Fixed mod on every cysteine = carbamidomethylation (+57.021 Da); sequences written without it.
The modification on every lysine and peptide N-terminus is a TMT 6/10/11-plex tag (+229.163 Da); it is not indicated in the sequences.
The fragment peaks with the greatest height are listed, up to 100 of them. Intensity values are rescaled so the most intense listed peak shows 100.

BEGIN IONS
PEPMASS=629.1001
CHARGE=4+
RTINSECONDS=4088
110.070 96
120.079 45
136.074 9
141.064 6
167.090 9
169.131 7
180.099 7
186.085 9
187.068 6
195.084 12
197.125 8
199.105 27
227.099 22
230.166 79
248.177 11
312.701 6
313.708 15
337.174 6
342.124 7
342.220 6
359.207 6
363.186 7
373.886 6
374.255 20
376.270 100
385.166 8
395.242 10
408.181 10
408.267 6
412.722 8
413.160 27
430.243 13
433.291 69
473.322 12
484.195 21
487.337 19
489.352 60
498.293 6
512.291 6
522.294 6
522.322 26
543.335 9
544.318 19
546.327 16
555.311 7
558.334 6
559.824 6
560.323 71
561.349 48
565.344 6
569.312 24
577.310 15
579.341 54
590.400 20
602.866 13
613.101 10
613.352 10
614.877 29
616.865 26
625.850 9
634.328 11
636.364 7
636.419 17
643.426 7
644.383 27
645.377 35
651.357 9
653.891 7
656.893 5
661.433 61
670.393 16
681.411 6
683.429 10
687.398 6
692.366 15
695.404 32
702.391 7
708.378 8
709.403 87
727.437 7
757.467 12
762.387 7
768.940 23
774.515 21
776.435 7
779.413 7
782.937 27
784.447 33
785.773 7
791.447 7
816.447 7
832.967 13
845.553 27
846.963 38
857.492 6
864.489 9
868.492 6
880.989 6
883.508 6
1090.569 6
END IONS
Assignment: EAFGQKIGQFQLM[+15.9949]QGK
Reliability: almost certain
Modified residues: oxidation on M13
Calculated mass: 2512.4081 Da
Precursor mass error: -14.6 ppm
Matched intensity: 41%
Cleavages seen: 15 of 15
Matched peaks: immonium F at 120.08; whole tag at 230.17; b(1)+ at 359.21; y(1)+ at 376.27; b(2)+ at 430.24; y(2)+ at 433.29; y(3)-H2O+ at 543.34; y(3)-NH3+ at 544.32; b(6)++ at 560.32; y(3)+ at 561.35; b(3)+ at 577.31; precursor-CH4SO++++ at 613.10; precursor-CH4SO++++ isotope at 613.35; b(7)++ at 616.87; b(4)+ at 634.33; b(8)-H2O++ at 636.36; y(4)-CH4SO+ at 644.38; b(8)++ at 645.38; y(4)+ at 708.38; b(9)++ at 709.40; y(5)-CH4SO+ at 757.47; b(5)+ at 762.39; b(10)++ at 782.94; b(11)++ at 846.96

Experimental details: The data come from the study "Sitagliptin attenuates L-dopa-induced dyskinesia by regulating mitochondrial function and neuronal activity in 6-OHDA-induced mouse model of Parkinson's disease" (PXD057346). Taxonomy: Mus musculus. The sample: run type: fraction series; material: striatum; mixed conditions: vehicle + L-dopa and sitagliptin + L-dopa; fraction: fraction 01. Digested with trypsin. Acquisition details: instrument Orbitrap Exploris 240, fragmentation HCD.